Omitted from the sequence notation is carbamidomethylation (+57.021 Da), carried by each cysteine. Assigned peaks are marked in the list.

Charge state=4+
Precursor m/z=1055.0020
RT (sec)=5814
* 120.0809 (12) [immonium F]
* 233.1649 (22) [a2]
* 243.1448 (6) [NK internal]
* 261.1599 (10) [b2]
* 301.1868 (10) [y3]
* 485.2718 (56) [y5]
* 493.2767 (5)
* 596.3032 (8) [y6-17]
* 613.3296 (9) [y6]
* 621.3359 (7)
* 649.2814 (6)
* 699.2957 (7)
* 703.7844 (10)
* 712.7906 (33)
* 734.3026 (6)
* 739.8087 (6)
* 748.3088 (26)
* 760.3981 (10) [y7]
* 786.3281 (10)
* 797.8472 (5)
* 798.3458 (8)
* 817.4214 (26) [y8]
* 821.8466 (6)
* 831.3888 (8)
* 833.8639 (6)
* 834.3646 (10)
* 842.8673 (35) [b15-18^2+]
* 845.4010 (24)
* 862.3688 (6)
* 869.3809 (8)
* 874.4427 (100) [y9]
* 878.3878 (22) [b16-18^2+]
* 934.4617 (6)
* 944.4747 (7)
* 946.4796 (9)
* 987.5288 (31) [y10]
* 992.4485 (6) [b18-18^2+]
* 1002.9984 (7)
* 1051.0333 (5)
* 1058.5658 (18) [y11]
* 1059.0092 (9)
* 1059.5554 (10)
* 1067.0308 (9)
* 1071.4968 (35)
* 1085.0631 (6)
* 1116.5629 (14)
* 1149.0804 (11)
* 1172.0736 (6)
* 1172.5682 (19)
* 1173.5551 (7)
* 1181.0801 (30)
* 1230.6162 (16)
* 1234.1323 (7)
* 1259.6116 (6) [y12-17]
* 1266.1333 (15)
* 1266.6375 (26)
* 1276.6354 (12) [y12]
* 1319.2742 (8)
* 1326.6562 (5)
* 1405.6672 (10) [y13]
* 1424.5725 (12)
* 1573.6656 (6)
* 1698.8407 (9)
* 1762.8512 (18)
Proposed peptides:
1. LFPVCHDSDESDTAKAVEVQNKPMIEW[Dioxidation]ALGGFQPSGPK (toss-up)
Observed mass: 4215.979 Da

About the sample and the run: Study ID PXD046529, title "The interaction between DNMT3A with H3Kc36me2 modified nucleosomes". Organism of origin: Homo sapiens. The sample: material: recombinant DNMT3A1 (1-427) in complex with H3Kc36me2 nucleosomes; treatment: EDC/sulfo-NHS cross-linking; extract: gel bands above DNMT3A1 1-427, tryptic digest. The enzyme used for digestion was trypsin. Which instrument? Orbitrap Fusion Lumos.